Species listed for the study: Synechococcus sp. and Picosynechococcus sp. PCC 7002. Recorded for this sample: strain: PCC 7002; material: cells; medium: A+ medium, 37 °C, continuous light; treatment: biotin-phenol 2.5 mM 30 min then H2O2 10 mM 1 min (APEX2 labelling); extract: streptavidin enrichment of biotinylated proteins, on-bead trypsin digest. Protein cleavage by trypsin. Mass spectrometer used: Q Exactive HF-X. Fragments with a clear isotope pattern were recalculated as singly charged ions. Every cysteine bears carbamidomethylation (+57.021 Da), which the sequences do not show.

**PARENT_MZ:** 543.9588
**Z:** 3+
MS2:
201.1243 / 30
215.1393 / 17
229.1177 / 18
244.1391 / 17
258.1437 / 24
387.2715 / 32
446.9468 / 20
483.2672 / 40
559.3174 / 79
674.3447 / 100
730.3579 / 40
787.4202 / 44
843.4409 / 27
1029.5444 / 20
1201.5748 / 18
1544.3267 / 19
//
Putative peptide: AAGCKLEILDGDIVR (confidence 90%)
Monoisotopic mass: 1628.8556 Da
Intensity explained: 72%
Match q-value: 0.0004
Source protein: Adenylyl-sulfate kinase (cysC, B1XN05)
Residues whose order the peaks leave open: A1-L6, G11-D12, I13-R15
Ion assignments: 387.2715 = y3 | 559.3174 = y5 | 674.3447 = y6 | 787.4202 = y7 | 1029.5444 = y9 | 730.3579 = b7 | 843.4409 = b8 | 201.1243 = int(LD-CO) | 229.1177 = int(LD)